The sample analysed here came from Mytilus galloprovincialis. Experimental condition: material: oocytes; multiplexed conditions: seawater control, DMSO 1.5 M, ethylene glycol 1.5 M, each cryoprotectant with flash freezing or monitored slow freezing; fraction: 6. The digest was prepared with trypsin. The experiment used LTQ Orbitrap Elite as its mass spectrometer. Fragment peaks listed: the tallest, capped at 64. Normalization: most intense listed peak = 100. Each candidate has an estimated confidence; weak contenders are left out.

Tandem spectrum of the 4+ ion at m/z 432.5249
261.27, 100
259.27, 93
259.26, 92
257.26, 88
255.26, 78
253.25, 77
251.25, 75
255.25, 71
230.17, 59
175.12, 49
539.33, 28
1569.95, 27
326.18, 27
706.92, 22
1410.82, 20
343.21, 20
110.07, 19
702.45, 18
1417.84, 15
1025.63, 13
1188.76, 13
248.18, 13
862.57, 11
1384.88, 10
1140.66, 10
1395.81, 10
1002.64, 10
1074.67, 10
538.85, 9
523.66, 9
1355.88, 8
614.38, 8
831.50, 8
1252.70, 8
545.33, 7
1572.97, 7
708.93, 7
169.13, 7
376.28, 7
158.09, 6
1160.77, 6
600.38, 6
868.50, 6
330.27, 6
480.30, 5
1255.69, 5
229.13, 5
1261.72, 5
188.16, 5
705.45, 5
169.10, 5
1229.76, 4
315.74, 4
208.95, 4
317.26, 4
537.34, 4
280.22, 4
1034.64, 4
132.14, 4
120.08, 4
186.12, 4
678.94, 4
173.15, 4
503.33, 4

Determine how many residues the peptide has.
9 residues long.

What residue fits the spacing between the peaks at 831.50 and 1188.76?
Gap of 357.26 observed, consistent with residue mass 357.26 for lysine (K) with a TMT 6/10/11-plex tag.

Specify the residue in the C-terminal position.
It is arginine (R).

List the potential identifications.
[TMT6plex]-K[TMT6plex]DEK[TMT6plex]PVPAR
Confidence: high

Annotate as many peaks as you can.
  175.12 y1
  343.21 y3
  539.33 y5
  1025.63 y7
  1140.66 y8
  702.45 b2
  831.50 b3
  1188.76 b4
  1384.88 b6
  158.09 y1-17
  229.13 y2-17
  326.18 y3-17
  1160.77 a4
  230.17 cleaved tag

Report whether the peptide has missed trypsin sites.
missed=1; after K1.

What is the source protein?
Uncharacterized protein (MGAL_10B022346, A0A8B6ETT5), residues 1181 to 1189.

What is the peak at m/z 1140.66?
m/z 1140.66: y8, the last 8 residues (DEKPVPAR), charge 1+.